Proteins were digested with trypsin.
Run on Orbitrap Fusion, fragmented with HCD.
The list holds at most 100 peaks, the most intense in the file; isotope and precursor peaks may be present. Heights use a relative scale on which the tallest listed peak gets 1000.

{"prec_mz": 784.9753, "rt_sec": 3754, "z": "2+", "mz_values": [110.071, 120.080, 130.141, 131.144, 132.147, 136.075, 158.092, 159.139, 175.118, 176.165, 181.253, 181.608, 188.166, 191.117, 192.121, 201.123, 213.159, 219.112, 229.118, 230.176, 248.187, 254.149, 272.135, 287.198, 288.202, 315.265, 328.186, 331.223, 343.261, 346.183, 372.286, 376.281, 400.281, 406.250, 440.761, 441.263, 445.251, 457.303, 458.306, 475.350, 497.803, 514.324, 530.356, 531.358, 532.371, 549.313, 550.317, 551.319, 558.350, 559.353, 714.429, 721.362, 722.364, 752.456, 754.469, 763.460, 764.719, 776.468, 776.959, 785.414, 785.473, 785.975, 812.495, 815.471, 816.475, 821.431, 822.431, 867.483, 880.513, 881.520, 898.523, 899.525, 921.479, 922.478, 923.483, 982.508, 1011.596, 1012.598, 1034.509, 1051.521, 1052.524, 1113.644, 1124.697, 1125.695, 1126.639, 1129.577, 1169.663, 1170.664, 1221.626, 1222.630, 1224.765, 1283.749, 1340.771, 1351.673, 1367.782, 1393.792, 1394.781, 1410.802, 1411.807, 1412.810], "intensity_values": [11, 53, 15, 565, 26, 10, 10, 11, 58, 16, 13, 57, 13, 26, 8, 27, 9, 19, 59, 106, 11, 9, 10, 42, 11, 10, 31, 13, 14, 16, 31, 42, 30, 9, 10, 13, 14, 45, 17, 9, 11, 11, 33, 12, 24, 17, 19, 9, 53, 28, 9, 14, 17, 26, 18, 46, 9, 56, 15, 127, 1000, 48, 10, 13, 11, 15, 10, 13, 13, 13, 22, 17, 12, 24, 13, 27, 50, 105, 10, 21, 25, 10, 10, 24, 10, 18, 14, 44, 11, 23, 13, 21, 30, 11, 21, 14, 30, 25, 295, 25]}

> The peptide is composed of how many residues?
14 residues in total.

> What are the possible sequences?
[+229.1629]-GLGTPVGSLLVGNR (99%)

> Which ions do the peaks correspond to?
130.141 (reporter ion), 131.144 (reporter ion), 132.147 (reporter ion M+1), 158.092 (y1-NH3), 175.118 (y1), 272.135 (y2-NH3), 287.198 (b1), 288.202 (b1 M+1), 346.183 (y3), 372.286 (a2), 400.281 (b2), 445.251 (y4), 457.303 (b3), 458.306 (b3 M+1), 558.350 (b4), 559.353 (b4 M+1), 754.469 (b6), 776.468 (prec-NH3++), 815.471 (y8), 816.475 (y8 M+1), 880.513 (b8-H2O), 881.520 (b8-H2O M+1), 898.523 (b8), 899.525 (b8 M+1), 1011.596 (b9), 1124.697 (b10), 1169.663 (y12)

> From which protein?
Low specificity L-threonine aldolase (ltaE, P58319), residues 198 to 211.

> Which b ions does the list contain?
b1, b2, b3, b4, b6, b8, b9 and b10.

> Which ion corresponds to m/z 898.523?
It is b8 at m/z 898.523: the first 8 residues (GLGTPVGS), charge 1+.